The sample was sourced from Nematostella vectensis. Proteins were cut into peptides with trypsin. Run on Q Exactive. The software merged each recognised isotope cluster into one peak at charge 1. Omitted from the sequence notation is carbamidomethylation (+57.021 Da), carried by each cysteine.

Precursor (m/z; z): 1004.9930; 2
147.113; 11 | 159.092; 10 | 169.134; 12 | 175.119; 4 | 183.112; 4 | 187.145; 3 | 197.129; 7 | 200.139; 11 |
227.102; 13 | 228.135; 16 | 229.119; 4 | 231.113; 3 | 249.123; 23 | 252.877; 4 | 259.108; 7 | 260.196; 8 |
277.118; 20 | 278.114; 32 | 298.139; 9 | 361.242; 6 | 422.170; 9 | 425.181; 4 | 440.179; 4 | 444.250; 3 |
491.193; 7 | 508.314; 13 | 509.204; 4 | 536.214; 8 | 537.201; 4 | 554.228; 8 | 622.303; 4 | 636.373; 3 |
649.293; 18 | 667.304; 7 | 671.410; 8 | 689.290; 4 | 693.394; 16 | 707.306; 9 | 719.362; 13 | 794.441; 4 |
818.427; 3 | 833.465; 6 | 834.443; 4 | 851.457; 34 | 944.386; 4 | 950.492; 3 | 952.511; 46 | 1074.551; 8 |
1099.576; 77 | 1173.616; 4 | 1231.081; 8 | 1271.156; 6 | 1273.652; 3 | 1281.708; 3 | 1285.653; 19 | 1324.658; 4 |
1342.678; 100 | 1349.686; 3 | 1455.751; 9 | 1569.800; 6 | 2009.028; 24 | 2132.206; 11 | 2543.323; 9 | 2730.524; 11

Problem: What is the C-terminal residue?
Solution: Lysine, K.

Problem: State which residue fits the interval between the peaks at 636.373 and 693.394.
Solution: Delta = 57.021; match: glycine (G) (residue mass 57.021).

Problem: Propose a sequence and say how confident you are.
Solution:
  EFYNLGWFTGTGGAFTIK, very strong

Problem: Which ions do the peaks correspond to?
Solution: 147.113 = y1, 159.092 = imm(W), 200.139 = internal NL-CO, 228.135 = internal NL, 249.123 = a2, 259.108 = b2-H2O, 260.196 = y2, 277.118 = b2, 278.114 = internal YN, 361.242 = y3, 422.170 = b3-H2O, 425.181 = internal FYN, 440.179 = b3, 508.314 = y4, 536.214 = b4-H2O, 537.201 = b4-NH3, 554.228 = b4, 636.373 = y6, 649.293 = b5-H2O, 667.304 = b5, 693.394 = y7, 707.306 = b6-NH3, 794.441 = y8, 833.465 = y9-H2O, 834.443 = y9-NH3, 851.457 = y9, 952.511 = y10, 1099.576 = y11, 1285.653 = y12, 1324.658 = y13-H2O, 1342.678 = y13, 1455.751 = y14, 1569.800 = y15

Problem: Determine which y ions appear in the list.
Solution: y1, y2, y3, y4, y6, y7, y8, y9, y10, y11, y12, y13, y14 and y15.

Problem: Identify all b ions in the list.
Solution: b2, b3, b4 and b5.

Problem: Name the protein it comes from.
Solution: Probable methylthioribulose-1-phosphate dehydratase (v1g197093, A7RH72), residues 33 to 50.

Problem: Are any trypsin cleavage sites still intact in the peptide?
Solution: No missed cleavages.